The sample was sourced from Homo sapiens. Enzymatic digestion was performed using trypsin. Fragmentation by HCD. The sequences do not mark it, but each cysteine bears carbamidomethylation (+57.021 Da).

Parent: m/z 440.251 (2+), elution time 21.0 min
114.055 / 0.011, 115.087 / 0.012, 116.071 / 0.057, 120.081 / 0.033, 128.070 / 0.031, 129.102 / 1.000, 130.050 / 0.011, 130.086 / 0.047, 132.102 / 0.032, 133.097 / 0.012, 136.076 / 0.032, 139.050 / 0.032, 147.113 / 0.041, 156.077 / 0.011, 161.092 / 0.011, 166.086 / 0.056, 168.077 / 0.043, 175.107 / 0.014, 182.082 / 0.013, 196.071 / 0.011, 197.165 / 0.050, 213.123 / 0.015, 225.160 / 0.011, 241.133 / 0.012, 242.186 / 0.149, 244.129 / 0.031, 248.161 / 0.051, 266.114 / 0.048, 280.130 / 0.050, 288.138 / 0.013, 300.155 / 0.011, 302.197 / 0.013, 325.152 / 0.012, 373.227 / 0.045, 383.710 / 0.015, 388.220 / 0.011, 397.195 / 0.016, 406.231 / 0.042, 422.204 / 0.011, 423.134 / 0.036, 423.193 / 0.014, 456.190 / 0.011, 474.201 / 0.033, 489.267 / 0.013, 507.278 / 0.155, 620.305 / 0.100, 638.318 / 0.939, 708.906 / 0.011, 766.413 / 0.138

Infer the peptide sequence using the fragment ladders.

Taking the precursor at m/z 440.251 with its charge of 2+, we get a neutral mass of 878.487 Da.

y ions read from the C-terminal end; the starting point is water plus a proton (19.018):
y1 147.113: +128.095 = K
y2 248.161: +101.048 = T
y4 406.231: +158.070 = a gap (could be A + S, or G + T, in either order)
y5 507.278: +101.047 = T
y6 638.318: +131.040 = M
y7 766.413: +128.095 = K
From the last y ion to the intact peptide (MH+): 113.08 = L/I

Take a proton (1.007) as the start and read the b series from the N-terminus:
b2 242.186: +241.179 = a gap (could be K + L/I, in either order)
b3 373.227: +131.041 = M

From these steps alone: LKMT[158.070]TK. Leu and Ile weigh the same, so both are written L.

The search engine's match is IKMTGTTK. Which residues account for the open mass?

GT weighs 158.069, for the gap of 158.070.
Peptide mass: 878.490 Da (calculated).

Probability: 99%
What each peak is: 129.102 (y1-H2O), 130.086 (y1-NH3), 147.113 (y1), 225.160 (b2-NH3), 242.186 (b2), 248.161 (y2), 373.227 (b3), 383.710 (y7 2+), 388.220 (y4-H2O), 406.231 (y4), 489.267 (y5-H2O), 507.278 (y5), 620.305 (y6-H2O), 638.318 (y6), 766.413 (y7)